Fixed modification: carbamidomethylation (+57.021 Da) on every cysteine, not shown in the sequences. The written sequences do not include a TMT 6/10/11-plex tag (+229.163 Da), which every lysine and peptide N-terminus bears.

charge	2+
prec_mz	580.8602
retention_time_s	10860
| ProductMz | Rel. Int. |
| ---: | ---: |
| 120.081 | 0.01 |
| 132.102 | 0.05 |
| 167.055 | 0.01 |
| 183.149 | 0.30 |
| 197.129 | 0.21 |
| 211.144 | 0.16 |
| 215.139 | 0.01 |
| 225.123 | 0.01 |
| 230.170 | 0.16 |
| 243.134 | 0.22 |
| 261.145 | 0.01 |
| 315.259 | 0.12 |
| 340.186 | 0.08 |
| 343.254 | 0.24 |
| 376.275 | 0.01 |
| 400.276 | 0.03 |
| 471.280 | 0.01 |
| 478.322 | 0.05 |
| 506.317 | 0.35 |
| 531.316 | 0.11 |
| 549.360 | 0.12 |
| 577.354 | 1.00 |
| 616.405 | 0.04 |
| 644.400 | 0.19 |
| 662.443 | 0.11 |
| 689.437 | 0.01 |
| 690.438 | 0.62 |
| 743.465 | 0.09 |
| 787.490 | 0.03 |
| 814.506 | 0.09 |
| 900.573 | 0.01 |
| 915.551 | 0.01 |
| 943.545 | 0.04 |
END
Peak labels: 132.102 -> y1 | 183.149 -> int(IP-CO) | 211.144 -> int(IP) | 230.170 -> intact tag | 243.134 -> y2-H2O | 261.145 -> y2 | 315.259 -> a1 | 340.186 -> int(PIE) | 343.254 -> b1 | 471.280 -> y4 | 478.322 -> a2 | 506.317 -> b2 | 549.360 -> a3 | 577.354 -> b3 | 662.443 -> a4 | 690.438 -> b4 | 787.490 -> b5 | 900.573 -> b6
Call: IYAIPIEI
ID confidence: 99%
Runners-up: none
Elemental formula: C54[13C]4H94N9[15N]O14
Calculated monoisotopic mass: 1159.7056 Da
Precursor mass error: +0.3 ppm
Matched intensity: 80%
Bonds covered: 7 of 7
Taxon: Homo sapiens
Specificity: one end was not made by the enzyme

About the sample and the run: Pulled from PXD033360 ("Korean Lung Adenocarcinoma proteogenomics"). Derived from Homo sapiens. Conditions of this sample: material: lung tissue; clinical group: never-smoker lung adenocarcinoma without EGFR or ALK alteration; extract: tryptic peptides, high-pH reversed-phase fraction, global proteome; fraction: 13. Digestion protease: trypsin. For these measurements the instrument was Q Exactive and fragmentation was done by HCD.